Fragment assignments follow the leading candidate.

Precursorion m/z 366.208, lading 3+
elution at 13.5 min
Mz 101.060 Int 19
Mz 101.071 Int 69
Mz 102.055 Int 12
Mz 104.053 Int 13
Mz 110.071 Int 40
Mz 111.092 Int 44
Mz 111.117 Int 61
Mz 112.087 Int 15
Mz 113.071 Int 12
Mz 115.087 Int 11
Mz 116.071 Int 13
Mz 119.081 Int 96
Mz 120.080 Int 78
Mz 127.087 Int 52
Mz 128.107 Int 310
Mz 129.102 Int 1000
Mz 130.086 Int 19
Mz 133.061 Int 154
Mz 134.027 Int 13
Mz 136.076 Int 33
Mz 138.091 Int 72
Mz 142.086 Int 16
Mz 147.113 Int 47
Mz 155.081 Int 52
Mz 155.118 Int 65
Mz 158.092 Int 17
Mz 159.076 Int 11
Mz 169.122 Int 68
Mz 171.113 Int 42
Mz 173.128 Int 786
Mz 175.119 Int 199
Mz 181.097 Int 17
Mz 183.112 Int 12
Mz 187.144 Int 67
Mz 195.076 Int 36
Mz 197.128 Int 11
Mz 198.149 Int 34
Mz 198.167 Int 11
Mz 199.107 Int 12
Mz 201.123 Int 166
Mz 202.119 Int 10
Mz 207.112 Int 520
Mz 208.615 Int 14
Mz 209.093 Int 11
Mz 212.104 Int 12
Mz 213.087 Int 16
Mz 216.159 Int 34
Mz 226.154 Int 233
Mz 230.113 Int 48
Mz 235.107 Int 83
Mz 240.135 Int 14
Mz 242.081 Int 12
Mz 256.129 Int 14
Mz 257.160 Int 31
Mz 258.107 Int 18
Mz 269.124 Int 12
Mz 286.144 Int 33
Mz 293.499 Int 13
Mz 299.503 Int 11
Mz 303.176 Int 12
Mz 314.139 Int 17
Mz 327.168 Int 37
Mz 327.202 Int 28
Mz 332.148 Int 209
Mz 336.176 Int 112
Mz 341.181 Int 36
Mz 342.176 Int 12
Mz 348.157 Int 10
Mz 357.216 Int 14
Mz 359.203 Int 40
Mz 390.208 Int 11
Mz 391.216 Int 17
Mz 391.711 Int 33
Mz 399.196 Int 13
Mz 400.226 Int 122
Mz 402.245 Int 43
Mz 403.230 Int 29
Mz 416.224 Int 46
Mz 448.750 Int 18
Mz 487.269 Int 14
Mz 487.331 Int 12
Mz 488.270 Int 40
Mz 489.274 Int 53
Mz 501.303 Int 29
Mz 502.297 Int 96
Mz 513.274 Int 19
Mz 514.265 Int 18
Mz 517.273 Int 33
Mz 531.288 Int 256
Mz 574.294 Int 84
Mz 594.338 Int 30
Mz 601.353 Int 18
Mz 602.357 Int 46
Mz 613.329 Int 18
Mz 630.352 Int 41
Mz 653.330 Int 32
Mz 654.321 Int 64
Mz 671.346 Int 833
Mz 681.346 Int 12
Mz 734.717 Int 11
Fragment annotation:
| m/z | ion |
|---|---|
| 175.119 | y1 |
| 359.203 | y3 |
| 416.224 | y4 |
| 208.615 | y4^2 |
| 517.273 | y5 |
| 574.294 | y6 |
| 671.346 | y7 |
| 336.176 | y7^2 |
| 400.226 | y8^2 |
| 448.750 | y9^2 |
| 299.503 | y9^3 |
| 201.123 | b2 |
| 158.092 | y1-NH3 |
| 342.176 | y3-NH3 |
| 399.196 | y4-NH3 |
| 653.330 | y7-H2O |
| 654.321 | y7-NH3 |
| 327.168 | y7-H2O^2 |
| 391.216 | y8-H2O^2 |
| 391.711 | y8-NH3^2 |
| 183.112 | b2-H2O |
| 173.128 | a2 |
| 256.129 | int PGT |
| 327.202 | int TPK |
| 112.087 | immonium R-NH3 |
ID: VTPKPGTGPSR (confidence 99%)
Modifications: none; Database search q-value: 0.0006; Neutral mass: 1095.602 Da; Order not fixed by the main ion series: V1-T2, P9-S10

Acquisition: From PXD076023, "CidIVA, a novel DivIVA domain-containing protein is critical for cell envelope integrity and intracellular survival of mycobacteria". Experimental condition: organism: Mycobacterium smegmatis; material: cell lysate immunoprecipitate; treatment: anti-FLAG pull-down; time: 12 h growth. The proteins had been digested by trypsin. The instrument was orbitrap, and the fragmentation method was HCD.